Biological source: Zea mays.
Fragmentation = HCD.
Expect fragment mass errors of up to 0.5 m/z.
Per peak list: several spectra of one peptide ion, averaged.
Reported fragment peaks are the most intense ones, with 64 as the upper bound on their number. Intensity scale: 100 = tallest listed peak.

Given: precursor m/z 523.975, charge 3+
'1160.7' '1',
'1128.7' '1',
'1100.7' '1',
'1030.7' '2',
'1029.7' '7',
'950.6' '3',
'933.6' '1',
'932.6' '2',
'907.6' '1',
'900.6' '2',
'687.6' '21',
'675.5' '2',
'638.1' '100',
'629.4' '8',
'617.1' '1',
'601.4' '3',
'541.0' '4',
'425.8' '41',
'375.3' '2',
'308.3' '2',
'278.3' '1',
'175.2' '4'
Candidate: VPVPPLPLRPEEAR
Posterior probability: 0.90
Elemental formula: C72H120N20O19 | Intensity explained: 83% | Bonds covered: 5 of 13 | Order not fixed by the main ion series: V1-P2, L6-R9, P10-A13
Peak annotations: 175.2 y1, 425.8 y11^3, 541.0 y9^2, 601.4 y5, 638.1 y11^2, 687.6 y12^2, 950.6 y8-NH3